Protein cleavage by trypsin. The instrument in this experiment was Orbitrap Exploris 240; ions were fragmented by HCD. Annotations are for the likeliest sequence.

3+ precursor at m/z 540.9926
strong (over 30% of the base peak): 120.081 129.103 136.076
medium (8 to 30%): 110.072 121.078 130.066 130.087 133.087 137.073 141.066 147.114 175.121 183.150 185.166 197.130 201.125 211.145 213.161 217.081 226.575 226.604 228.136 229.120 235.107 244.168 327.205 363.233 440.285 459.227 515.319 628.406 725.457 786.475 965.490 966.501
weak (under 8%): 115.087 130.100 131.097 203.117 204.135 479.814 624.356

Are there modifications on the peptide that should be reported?
No, none.

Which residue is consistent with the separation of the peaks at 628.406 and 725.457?
The match is proline (P): gap 97.051, residue mass 97.053.

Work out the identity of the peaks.
y1-H2O = 129.10, y1-NH3 = 130.09, y1 = 147.11, a2 = 185.17, b2 = 213.16, y2 = 244.17, b3 = 327.21, y7++ = 363.23, b4 = 440.29, y5 = 515.32, y6 = 628.41, y7 = 725.46

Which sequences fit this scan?
LVNLVEIDPLASIPK
Confidence in the match: confident, 99%
Other candidates: none

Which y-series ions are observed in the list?
y1, y2, y5, y6 and y7.

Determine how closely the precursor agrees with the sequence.
By calculation the m/z is 540.9905, which means an error of +3.8 ppm.

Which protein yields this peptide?
U2 small nuclear ribonucleoprotein A' (U2A', P43333), residues 100 to 114; number of other genes with the same peptide: 1.